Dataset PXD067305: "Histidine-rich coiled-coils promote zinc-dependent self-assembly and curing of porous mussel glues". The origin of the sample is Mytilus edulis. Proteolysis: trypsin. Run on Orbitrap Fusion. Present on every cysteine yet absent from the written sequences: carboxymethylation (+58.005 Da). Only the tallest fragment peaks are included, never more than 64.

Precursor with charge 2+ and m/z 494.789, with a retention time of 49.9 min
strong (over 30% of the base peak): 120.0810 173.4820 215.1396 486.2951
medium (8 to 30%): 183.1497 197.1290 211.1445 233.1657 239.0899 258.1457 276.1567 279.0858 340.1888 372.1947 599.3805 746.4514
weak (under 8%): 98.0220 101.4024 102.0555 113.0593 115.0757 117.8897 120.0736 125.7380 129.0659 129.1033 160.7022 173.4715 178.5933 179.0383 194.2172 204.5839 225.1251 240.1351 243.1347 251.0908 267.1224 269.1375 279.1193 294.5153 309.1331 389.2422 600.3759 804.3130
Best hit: EIFIPIEK
Estimated probability: 98%
Mods: none; Elemental formula: C48H77N9O13; Monoisotopic mass: 987.5641 Da; Bond coverage: 5 of 7; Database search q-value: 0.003; Protein: SHSP domain-containing protein (MEDL_53683, A0A8S3UD50); Location: 171-178; Taxon: Mytilus edulis; Stretches of unproven order: E1-I2, E7-K8
Peaks accounted for:
y4	486.30
a2	215.14
immonium F	120.08
y2	276.16
y6	746.45
int(PIE)	340.19
int(IP-CO)	183.15
y2-H2O	258.15
int(IP)	211.14
y5	599.38
b3-H2O	372.19
b2	243.13
y3	389.24
b2-H2O	225.13
a1	102.06
y1-H2O	129.10